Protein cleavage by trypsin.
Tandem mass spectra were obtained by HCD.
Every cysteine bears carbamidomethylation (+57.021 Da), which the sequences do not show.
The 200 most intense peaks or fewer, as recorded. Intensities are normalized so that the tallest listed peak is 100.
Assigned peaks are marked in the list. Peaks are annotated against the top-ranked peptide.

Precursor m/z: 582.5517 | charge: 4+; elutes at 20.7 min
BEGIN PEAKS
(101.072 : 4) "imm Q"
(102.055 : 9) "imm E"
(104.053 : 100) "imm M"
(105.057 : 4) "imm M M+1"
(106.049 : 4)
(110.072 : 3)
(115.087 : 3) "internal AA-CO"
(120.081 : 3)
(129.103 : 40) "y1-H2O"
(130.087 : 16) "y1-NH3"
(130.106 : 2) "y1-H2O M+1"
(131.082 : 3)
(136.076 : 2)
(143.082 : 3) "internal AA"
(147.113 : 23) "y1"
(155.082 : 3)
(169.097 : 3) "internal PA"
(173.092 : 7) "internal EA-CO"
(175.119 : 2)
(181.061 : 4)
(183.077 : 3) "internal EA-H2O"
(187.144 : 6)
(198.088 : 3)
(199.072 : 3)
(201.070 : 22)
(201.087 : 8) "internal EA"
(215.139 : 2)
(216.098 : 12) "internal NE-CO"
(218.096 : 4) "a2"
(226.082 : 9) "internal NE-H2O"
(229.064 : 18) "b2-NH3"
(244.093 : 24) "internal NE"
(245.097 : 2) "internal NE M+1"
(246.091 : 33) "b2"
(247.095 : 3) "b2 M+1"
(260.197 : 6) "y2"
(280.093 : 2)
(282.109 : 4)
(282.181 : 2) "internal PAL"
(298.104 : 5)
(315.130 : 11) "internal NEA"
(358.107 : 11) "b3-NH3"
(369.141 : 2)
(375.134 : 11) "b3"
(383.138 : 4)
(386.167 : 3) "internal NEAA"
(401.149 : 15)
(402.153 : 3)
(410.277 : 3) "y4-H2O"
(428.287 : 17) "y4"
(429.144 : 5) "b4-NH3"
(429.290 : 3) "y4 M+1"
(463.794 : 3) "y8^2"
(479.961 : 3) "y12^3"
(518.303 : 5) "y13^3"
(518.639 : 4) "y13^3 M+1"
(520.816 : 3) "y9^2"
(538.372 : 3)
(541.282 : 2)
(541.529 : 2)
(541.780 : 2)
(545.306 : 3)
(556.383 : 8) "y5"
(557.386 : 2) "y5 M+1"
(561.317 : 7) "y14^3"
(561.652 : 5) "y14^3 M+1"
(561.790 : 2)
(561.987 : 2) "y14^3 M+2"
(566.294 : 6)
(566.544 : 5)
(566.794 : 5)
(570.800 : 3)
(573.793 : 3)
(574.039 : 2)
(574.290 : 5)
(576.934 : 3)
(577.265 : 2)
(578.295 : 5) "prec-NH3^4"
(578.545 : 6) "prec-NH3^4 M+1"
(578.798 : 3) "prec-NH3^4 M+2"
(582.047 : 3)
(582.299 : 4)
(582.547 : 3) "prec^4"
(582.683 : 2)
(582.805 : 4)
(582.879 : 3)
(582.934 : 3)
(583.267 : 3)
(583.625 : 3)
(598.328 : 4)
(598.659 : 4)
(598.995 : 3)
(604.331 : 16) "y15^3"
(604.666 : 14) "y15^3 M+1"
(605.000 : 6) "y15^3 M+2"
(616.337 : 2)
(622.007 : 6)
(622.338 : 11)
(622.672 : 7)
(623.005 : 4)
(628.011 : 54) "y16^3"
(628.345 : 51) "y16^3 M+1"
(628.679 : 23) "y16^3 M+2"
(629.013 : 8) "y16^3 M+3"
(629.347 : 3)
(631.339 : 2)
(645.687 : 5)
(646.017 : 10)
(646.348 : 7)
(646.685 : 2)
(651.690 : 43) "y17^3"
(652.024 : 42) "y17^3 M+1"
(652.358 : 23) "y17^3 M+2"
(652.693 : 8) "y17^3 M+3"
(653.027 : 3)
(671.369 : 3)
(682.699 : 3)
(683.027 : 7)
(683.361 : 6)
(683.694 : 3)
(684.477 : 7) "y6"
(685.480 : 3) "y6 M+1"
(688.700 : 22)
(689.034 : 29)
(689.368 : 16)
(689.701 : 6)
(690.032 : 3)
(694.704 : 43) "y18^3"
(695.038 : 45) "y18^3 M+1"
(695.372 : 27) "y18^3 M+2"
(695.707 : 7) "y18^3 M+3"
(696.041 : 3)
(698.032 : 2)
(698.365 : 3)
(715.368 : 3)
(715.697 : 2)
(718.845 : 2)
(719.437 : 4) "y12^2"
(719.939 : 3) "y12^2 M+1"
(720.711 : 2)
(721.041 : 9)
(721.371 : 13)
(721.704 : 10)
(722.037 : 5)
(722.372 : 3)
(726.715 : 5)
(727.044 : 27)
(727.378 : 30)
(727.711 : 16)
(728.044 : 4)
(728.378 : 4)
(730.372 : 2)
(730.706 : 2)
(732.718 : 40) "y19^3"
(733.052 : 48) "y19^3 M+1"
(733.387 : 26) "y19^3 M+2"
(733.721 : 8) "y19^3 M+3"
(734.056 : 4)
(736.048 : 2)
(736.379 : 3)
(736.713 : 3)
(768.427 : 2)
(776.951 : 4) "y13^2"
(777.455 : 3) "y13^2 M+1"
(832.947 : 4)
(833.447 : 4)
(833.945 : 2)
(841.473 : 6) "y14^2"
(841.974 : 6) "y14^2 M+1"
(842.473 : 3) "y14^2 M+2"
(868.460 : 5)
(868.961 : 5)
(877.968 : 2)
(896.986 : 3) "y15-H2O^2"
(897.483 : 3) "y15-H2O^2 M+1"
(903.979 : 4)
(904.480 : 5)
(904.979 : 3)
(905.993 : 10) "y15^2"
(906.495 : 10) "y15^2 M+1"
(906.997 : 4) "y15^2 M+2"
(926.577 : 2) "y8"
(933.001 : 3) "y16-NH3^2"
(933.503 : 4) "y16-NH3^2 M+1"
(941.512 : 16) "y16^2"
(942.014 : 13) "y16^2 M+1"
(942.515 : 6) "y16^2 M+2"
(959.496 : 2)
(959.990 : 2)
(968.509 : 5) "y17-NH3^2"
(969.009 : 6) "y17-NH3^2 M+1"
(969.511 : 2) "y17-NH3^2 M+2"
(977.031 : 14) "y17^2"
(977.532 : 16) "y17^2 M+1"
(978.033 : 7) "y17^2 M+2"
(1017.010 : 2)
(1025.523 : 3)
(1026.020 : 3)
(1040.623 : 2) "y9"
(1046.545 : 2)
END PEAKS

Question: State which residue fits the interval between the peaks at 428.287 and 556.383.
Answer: Here the gap is 128.096, a match for lysine (K) with its residue mass of 128.095.

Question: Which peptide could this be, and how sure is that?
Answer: MNEAAEEDRQLNNQKKPALK
ID confidence: 99%

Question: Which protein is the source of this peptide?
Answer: Protein IWS1 homolog (IWS1, Q96ST2), residues 567 to 586.

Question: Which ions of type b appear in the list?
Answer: b2 and b3.

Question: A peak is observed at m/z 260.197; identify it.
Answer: Ion y2 is the peak at m/z 260.197: the last 2 residues (LK), charge 1+.

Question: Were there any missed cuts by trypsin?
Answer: 2 left uncut: after R9 and K15.